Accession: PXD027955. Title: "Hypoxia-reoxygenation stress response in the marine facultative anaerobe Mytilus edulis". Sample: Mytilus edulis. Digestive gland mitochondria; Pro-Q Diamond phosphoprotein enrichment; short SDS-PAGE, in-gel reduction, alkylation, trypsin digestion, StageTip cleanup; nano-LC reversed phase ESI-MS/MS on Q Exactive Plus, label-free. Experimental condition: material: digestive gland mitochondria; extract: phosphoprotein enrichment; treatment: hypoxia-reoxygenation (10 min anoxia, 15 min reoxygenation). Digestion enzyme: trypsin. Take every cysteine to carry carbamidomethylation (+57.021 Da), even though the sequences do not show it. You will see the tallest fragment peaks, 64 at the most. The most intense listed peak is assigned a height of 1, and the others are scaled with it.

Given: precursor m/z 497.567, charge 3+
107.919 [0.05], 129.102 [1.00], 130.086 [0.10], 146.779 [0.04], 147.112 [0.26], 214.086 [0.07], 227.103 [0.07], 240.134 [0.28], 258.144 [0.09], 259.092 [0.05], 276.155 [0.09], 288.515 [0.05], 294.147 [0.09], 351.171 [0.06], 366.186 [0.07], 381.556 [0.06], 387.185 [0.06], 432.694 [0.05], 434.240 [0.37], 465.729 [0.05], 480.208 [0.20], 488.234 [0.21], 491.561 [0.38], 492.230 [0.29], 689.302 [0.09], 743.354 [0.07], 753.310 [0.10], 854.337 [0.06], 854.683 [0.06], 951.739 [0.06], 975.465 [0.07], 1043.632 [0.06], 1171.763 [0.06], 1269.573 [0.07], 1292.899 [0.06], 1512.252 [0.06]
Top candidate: EEKEPEEKSEEK, confident
PTMs: none | Monoisotopic mass: 1489.6784 Da | Protein match: NAD-dependent epimerase/dehydratase domain-containing protein (MEDL_32712, A0A8S3SEA7) | Species: Mytilus edulis
Peaks accounted for:
107.919 [0.05] unassigned, 129.102 [1.00] y1-H2O, 130.086 [0.10] y1-NH3, 146.779 [0.04] unassigned, 147.112 [0.26] y1, 214.086 [0.07] unassigned, 227.103 [0.07] unassigned, 240.134 [0.28] unassigned, 258.144 [0.09] y2-H2O, 259.092 [0.05] b2, 276.155 [0.09] y2, 288.515 [0.05] unassigned, 294.147 [0.09] unassigned, 351.171 [0.06] unassigned, 366.186 [0.07] unassigned, 381.556 [0.06] unassigned, 387.185 [0.06] b3, 432.694 [0.05] unassigned, 434.240 [0.37] unassigned, 465.729 [0.05] unassigned, 480.208 [0.20] unassigned, 488.234 [0.21] y8^2+, 491.561 [0.38] prec-H2O^3+, 492.230 [0.29] y4, 689.302 [0.09] unassigned, 743.354 [0.07] unassigned, 753.310 [0.10] unassigned, 854.337 [0.06] b7-NH3, 854.683 [0.06] unassigned, 951.739 [0.06] unassigned, 975.465 [0.07] y8, 1043.632 [0.06] unassigned, 1171.763 [0.06] unassigned, 1269.573 [0.07] unassigned, 1292.899 [0.06] unassigned, 1512.252 [0.06] unassigned